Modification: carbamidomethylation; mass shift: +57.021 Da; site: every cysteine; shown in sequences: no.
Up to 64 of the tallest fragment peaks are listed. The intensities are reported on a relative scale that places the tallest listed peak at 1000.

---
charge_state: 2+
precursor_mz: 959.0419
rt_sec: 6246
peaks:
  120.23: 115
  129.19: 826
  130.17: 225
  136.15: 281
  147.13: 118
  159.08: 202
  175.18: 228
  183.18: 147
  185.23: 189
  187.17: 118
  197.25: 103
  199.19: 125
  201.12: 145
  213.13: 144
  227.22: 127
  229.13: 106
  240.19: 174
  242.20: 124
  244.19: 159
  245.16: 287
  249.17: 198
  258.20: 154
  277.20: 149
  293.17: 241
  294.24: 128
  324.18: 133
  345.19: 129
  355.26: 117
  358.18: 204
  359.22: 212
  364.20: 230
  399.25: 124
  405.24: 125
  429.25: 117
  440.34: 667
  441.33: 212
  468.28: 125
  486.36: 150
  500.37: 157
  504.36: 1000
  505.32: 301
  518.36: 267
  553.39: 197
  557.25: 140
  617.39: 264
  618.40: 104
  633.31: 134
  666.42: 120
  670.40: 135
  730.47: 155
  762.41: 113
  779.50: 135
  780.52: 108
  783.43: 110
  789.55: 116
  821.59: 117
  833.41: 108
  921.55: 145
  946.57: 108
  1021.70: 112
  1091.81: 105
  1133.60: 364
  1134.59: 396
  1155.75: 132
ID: FEKLDEALQIILPM(+15.99)LK - 99%
Modifications: oxidation on M14
Calculated monoisotopic mass: 1916.0693 Da
Matched intensity: 36%
Bond coverage: 11 of 15
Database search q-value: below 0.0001
From protein: Luciferase-like oxidoreductase (MSMEI_3535, I7FMR4)
Organism: Mycolicibacterium smegmatis
Precursor neutral mass: 1916.069 Da
Peak labels:
129.19,y1-H2O
147.13,y1
242.20,y2-H2O
249.17,a2
277.20,b2
405.24,b3
486.36,y4-H2O or y8 2+
500.37,b4-H2O
504.36,y4
505.32,y4 iso1
518.36,b4
617.39,y5
618.40,y5 iso1
633.31,b5
730.47,y6
762.41,b6
833.41,b7
946.57,b8
1155.75,y10

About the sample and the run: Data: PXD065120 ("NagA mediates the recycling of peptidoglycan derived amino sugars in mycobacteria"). Sample: Mycolicibacterium smegmatis. Conditions of this sample: material: whole cells; medium: Middlebrook 7H9; time: mid-exponential phase (OD600 0.8); genotype: nagA deletion mutant. The sample was digested using trypsin. Acquired on Orbitrap Fusion. Fragment m/z values are accurate only to about 0.5.